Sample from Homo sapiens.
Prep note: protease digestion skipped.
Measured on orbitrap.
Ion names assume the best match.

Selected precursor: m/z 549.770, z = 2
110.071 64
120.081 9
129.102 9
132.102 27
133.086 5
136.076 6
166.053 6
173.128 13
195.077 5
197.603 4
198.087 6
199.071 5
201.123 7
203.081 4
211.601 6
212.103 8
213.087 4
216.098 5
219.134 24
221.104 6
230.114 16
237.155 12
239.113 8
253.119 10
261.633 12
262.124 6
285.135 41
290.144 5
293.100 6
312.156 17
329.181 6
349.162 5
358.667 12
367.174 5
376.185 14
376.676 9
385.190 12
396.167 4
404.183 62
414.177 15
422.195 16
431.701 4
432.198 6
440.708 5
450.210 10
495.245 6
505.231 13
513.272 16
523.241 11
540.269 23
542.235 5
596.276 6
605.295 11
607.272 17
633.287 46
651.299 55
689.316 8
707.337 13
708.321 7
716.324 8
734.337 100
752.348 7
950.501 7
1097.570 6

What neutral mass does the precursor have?
First m/z − 1.00728, then × 2: 1097.525 Da.

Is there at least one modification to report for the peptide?
No, none.

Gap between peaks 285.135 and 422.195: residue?
Taking the difference yields 137.060, in agreement with histidine (H), residue mass 137.059.

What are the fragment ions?
132.10 y1; 219.13 y2; 285.14 b2; 422.20 b3; 523.24 b4; 262.12 b4^2; 651.30 b5; 752.35 b6; 376.68 b6^2; 440.71 b7^2; 201.12 y2-18; 329.18 y3-18; 404.18 b3-18; 505.23 b4-18; 253.12 b4-18^2; 633.29 b5-18; 734.34 b6-18; 431.70 b7-18^2; 432.20 b7-17^2; 495.25 a4; 198.09 int QS-18; 212.10 int TQ-18; 216.10 int QS; 221.10 int HT-18; 230.11 int TQ; 239.11 int HT; 349.16 int HTQ-18; 367.17 int HTQ; 110.07 imm(H); 120.08 imm(F)

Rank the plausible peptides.
- HFHTQTQSL (prob. 0.99)

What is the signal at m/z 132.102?
Peak at m/z 132.102, assigned y1: the last residue (L), charge 1+.

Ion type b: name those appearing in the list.
b2, b3, b4, b5, b6 and b7.

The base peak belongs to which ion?
That's b6-18 at m/z 734.337, in other words the first 6 residues (HFHTQT), charge 1+ after loss of water.

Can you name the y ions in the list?
y1 and y2.